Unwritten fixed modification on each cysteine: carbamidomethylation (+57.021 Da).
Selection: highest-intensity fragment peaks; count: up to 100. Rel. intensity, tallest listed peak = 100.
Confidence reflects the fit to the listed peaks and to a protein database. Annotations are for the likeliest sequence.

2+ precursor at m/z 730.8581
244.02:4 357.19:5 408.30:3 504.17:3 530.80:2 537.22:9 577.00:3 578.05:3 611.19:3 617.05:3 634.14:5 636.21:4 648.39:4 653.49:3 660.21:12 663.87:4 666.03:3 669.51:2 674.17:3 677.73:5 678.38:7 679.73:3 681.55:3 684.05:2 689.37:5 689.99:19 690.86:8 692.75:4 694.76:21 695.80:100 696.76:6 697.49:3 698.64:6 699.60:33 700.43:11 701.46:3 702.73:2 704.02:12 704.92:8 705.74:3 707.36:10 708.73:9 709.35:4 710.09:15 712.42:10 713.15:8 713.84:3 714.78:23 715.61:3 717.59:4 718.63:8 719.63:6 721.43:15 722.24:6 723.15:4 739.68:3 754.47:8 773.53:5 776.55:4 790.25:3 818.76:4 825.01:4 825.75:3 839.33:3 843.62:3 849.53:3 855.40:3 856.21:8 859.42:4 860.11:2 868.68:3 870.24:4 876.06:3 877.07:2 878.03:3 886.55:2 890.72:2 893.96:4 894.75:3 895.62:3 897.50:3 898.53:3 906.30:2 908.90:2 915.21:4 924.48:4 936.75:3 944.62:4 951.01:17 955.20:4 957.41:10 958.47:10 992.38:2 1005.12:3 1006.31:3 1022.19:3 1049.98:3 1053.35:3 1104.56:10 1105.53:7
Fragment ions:
408.30 y3 +NFK
537.22 y4 +E
707.36 y6 +AV
957.41 y8 +SY
1104.56 y9 +F
244.02 b2 +DQ
357.19 b3 +I
504.17 b4 +F
924.48 b8
689.37 y6-H2O
1105.53 y9 M+1
ID: DQIFSYAVENFK 0.90
Elemental formula: C68H97N15O21; Calculated monoisotopic mass: 1459.6983 Da; Error: +2.3 ppm; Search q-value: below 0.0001

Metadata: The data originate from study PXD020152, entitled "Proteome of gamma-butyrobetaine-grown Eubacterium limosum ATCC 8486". The biological material was derived from Eubacterium limosum. Conditions of this sample: strain: ATCC 8486; genome: CP019962.1; material: cells; treatment: gamma-butyrobetaine as growth substrate; dose: 50 mM; medium: defined anaerobic low salt medium. Cleaved with trypsin. Tandem mass spectra were obtained on Orbitrap Fusion. Fragment m/z values are accurate only to about 0.5.